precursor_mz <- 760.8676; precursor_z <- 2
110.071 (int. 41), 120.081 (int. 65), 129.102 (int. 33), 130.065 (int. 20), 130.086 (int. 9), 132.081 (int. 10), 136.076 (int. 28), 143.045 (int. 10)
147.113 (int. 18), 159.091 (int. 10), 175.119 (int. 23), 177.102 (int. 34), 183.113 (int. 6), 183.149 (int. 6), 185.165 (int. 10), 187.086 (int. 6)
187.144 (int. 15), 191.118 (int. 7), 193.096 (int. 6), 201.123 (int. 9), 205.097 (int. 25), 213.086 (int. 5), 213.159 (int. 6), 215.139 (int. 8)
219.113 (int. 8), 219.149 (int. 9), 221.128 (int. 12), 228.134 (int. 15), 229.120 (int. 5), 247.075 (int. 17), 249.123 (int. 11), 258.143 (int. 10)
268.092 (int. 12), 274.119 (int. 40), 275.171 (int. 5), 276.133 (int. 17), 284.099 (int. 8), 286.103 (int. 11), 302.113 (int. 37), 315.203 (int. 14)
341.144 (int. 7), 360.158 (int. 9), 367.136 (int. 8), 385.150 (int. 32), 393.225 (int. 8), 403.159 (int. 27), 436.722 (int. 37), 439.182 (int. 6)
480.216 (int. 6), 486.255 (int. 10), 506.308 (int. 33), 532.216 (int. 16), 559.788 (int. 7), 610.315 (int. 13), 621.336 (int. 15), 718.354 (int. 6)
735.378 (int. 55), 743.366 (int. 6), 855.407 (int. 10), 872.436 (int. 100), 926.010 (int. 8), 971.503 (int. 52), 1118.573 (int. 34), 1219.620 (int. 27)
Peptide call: DWTFVHNDIFAR
Chance of being right: 99%
Formula: C71H97N19O19 | Share of listed intensity explained: 65% | Cleavages seen: 9 of 11 | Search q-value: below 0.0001 | Taxon: Mus musculus
Peak annotations: 175.119 y1+, 393.225 y3+, 506.308 y4+, 621.336 y5+, 735.378 y6+, 872.436 y7+, 436.722 y7++, 971.503 y8+, 486.255 y8++, 1118.573 y9+, 559.788 y9++, 1219.620 y10+, 610.315 y10++, 302.113 b2+, 403.159 b3+, 718.354 y6-NH3+, 855.407 y7-NH3+, 284.099 b2-H2O+, 385.150 b3-H2O+, 532.216 b4-H2O+, 274.119 a2+, 191.118 int(FA-CO), 219.113 int(FA), 221.128 int(TF-CO), 249.123 int(TF), 367.136 int(HND), 480.216 int(HNDI), 110.071 imm H, 120.081 imm F, 159.091 imm W

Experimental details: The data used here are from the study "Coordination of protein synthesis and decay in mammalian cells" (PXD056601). Taxon: Mus musculus. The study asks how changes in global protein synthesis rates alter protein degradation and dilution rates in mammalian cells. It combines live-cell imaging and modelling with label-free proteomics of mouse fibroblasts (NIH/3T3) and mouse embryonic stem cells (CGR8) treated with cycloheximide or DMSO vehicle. Proteolytic enzyme: trypsin. The peptide ions were fragmented by HCD; the mass spectrometer was Orbitrap Exploris 480.